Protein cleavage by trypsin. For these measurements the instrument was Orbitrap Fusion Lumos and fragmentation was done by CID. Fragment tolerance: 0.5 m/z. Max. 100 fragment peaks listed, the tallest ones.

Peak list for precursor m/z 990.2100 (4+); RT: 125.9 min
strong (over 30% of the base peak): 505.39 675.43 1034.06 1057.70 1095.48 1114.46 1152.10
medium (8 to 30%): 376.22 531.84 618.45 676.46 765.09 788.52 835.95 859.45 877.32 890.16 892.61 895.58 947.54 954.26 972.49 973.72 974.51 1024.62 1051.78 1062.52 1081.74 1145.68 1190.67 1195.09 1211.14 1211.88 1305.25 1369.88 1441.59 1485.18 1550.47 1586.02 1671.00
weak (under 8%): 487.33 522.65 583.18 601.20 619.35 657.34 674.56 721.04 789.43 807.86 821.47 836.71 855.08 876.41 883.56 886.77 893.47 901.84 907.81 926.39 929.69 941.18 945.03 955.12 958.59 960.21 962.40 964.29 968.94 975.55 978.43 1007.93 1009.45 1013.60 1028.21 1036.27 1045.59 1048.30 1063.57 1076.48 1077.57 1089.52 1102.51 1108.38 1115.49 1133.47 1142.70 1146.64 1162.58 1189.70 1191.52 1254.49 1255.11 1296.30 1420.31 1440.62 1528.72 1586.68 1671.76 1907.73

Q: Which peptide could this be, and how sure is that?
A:
- [TMT6plex]-GNSNAEC[Carbamidomethyl]NPHC[Carbamidomethyl]AELYTNQMSTETEMAIGIEK[TMT6plex], firm

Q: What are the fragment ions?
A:
  675.43 y4
  505.39 y2
  1586.02 b26(2+)
  892.61 b14(2+)
  973.72 y7-NH3 or b15(2+)
  1211.14 b19(2+)
  676.46 y4 iso1
  1081.74 b17(2+)
  618.45 y3
  1145.68 b18(2+)
  1369.88 b22(2+)
  972.49 y7-H2O
  788.52 y5
  1024.62 b16(2+)
  835.95 b13(2+)
  859.45 y6
  1671.00 b28(2+)
  1441.59 y23(2+)
  376.22 y1
  1550.47 b25(2+)
  1305.25 b21(2+)
  789.43 y5 iso1
  1254.49 b20(2+)
  1076.48 b8
  1420.31 b23(2+)
  487.33 y2-H2O
  962.40 b7
  619.35 y3 iso1
  1077.57 b8 iso1